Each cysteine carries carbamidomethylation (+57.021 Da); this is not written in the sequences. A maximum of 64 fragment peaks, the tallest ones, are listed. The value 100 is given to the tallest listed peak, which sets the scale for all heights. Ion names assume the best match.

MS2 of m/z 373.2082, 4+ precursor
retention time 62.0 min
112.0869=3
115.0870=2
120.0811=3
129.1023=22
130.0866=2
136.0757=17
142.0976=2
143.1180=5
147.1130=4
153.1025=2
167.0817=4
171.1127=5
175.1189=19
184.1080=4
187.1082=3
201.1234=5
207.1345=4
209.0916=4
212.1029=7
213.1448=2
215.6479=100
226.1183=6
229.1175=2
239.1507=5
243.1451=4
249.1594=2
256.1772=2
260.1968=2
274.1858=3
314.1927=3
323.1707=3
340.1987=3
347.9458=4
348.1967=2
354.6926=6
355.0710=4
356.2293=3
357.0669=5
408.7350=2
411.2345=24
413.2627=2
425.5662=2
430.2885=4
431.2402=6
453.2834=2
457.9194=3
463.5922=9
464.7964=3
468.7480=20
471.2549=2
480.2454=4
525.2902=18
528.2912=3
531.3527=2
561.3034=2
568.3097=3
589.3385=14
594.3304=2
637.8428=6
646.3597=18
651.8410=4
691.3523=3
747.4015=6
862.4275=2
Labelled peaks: Imm-R-NH3 112.0869, Imm-Y 136.0757, a2 171.1127, y1 175.1189, int. PN-CO 184.1080, int. ID-CO 201.1234, y3-NH3^2 207.1345, int. PN 212.1029, y3^2 215.6479, int. ID 229.1175, int. NK 243.1451, int. VR 256.1772, y2-NH3 314.1927, int. PNK 340.1987, y11^4 347.9458, y11^4 13C 348.1967, y5^2 354.6926, int. NKI 356.2293, y6^2 411.2345, y3-NH3 413.2627, y3 430.2885, y10^3 431.2402, int. PNKI 453.2834, y11^3 463.5922, y7^2 468.7480, int. NKID 471.2549, y8^2 525.2902, y4-NH3 528.2912, int. PNKID 568.3097, y9^2 589.3385, y10-NH3^2 637.8428, y10^2 646.3597, y5-NH3 691.3523
Rank 1: TPNKIDLYDVRR
How sure: 99%
Molecular formula: C65H108N20O20
Monoisotopic mass: 1488.8049 Da
Precursor error: -0.8 ppm
Intensity explained: 73%
Bonds covered: 9 of 11
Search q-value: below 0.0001
From protein: Voltage-dependent calcium channel subunit alpha-2/delta-1 (Cacna2d1, O08532)
Species: Mus musculus
Precursor neutral mass: 1488.804 Da

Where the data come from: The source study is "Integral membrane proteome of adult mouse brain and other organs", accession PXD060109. Biological source: Mus musculus. Conditions of this sample: genotype: wild type; material: skeletal muscle; extract: integral membrane fraction (carbonate-extracted); time: adult. Digestion of the proteins employed trypsin.